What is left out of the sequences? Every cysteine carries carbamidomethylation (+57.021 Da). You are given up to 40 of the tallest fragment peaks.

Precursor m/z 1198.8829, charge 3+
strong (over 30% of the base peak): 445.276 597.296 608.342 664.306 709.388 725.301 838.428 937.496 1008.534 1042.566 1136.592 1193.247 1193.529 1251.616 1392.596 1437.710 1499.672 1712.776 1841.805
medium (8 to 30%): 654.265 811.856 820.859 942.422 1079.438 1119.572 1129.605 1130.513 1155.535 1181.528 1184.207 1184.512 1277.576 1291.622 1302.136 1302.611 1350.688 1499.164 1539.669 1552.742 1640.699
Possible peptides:
* NICHEAKNYFDFTLECDSVDQAVETYGLQK	firm, 99%
PTMs: only the fixed ones; Formula: C156H232N40O54S2; Calculated monoisotopic mass: 3593.6079 Da; Share of listed intensity explained: 63%; Cleavages seen: 20 of 29; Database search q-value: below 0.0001; Species: Mus musculus; Order not shown by the fragments: N1-E5, K7-Y9, G27-K30
Identified fragments:
- 445.276: y4+
- 608.342: y5+
- 654.265: b5+
- 709.388: y6+
- 725.301: b6+
- 811.856: b13-H2O++
- 820.859: b13++
- 838.428: y7+
- 937.496: y8+
- 1008.534: y9+
- 1119.572: y10-NH3+
- 1130.513: b9+
- 1136.592: y10+
- 1251.616: y11+
- 1277.576: b10+
- 1350.688: y12+
- 1392.596: b11+
- 1437.710: y13+
- 1539.669: b12+
- 1552.742: y14+
- 1640.699: b13+
- 1712.776: y15+
- 1841.805: y16+

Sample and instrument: Species in the dataset: Homo sapiens and Mus musculus. Proteins were subjected to digestion with trypsin. Spectra from Q Exactive.